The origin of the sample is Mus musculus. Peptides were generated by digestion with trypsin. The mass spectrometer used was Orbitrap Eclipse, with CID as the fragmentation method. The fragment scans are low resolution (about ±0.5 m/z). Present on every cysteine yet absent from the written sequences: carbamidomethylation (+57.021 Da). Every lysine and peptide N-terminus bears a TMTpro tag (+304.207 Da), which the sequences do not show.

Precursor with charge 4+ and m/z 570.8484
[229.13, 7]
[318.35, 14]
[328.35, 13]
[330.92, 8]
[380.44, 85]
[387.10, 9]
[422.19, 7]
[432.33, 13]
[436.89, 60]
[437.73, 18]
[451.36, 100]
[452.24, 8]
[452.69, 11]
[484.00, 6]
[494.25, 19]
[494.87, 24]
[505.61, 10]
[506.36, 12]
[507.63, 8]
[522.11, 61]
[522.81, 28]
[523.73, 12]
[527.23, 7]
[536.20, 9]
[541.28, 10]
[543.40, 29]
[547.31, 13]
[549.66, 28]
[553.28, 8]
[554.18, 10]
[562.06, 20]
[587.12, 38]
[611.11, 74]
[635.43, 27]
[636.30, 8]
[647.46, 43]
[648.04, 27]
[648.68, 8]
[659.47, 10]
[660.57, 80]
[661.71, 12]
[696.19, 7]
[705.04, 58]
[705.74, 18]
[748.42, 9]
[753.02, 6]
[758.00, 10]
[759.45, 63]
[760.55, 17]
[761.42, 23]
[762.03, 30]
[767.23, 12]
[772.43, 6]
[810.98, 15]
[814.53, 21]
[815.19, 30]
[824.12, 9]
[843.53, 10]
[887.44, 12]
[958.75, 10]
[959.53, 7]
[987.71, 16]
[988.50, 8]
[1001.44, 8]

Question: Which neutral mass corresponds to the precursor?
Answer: Computed: 2279.364 Da. Method: (m/z − 1.00728) × 4.

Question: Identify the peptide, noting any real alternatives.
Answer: ELLVLDPEAFTILAK 99%

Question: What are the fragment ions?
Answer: 318.35 = y3++, 330.92 = b3++, 380.44 = b4++, 436.89 = b5++, 451.36 = y1, 452.24 = y1 M+1, 522.11 = y2, 547.31 = b2, 635.43 = y3, 636.30 = y3 M+1, 647.46 = y9++, 660.57 = b3, 661.71 = b3 M+1, 705.04 = y10++, 748.42 = y4, 758.00 = b11-H2O++, 759.45 = b4, 760.55 = b4 M+1, 761.42 = y11++, 767.23 = b11++, 810.98 = y12++, 814.53 = b12-H2O++, 987.71 = b6

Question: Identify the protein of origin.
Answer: BBSome complex member BBS1 (Bbs1, Q3V3N7), residues 227 to 241.

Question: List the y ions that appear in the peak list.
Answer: y1, y2, y3, y4, y9, y10, y11 and y12.

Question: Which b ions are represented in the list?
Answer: b2, b3, b4, b5, b6 and b11.